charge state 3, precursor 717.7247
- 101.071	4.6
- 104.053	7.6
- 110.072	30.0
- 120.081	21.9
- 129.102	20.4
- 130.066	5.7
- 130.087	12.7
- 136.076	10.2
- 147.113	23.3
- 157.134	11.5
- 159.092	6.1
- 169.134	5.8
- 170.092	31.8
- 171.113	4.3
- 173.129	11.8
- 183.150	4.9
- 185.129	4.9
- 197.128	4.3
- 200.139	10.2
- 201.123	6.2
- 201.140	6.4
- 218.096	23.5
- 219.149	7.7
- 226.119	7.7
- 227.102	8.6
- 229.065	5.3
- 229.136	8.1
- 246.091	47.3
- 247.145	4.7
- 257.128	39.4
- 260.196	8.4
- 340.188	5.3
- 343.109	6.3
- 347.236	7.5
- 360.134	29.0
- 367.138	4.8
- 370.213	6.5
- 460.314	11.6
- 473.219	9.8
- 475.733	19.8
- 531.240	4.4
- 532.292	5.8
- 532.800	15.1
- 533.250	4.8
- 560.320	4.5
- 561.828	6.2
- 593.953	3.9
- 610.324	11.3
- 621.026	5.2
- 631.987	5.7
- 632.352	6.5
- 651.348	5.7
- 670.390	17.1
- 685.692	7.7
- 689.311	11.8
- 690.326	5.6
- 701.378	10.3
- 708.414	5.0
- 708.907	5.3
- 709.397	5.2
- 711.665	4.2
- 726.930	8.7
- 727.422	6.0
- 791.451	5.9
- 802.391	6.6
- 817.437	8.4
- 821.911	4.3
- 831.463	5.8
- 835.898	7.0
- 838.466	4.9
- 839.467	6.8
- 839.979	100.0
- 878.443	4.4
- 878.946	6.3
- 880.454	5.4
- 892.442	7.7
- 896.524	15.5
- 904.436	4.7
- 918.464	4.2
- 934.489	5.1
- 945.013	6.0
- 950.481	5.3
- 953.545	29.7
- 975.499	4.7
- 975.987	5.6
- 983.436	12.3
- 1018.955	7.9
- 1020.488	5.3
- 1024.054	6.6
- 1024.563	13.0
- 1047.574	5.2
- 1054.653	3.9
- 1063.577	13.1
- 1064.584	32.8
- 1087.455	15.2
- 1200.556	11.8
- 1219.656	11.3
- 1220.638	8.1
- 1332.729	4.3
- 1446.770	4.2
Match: NMNLPEIPRNINIGDISIK
Conf.: secure
Mods: none | Elemental formula: C93H159N27O29S | Calculated monoisotopic mass: 2150.1518 Da | Precursor error: +0.2 ppm | Matched intensity: 37% | Bond coverage: 9 of 18 | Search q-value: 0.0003 | Taxon: Mus musculus | Precursor neutral mass: 2150.152 Da | Order not fixed by the main ion series: N1-M2, P8-D15, I16-S17
Annotation: [(147.113, "y1"), (260.196, "y2"), (460.314, "y4"), (670.390, "y12^2"), (726.930, "y13^2"), (791.451, "y14^2"), (839.979, "y15^2"), (896.524, "y16^2"), (953.545, "y17^2"), (246.091, "b2"), (360.134, "b3"), (473.219, "b4"), (129.102, "y1-H2O"), (130.087, "y1-NH3"), (831.463, "y15-NH3^2"), (229.065, "b2-NH3"), (343.109, "b3-NH3"), (218.096, "a2"), (340.188, "internal LPE"), (708.414, "internal PRNINI"), (104.053, "Imm-M")]

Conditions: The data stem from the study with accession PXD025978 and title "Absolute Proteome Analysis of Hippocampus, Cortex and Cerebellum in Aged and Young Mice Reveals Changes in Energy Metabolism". Source species: Mus musculus. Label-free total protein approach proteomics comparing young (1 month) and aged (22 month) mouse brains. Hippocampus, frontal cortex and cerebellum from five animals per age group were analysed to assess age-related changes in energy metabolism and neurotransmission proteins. Sample conditions: strain: C57BL/10J; extract: SDS lysate, MED FASP LysC and trypsin digest. For digestion, trypsin was used. The instrument in this experiment was Q Exactive HF; ions were fragmented by HCD.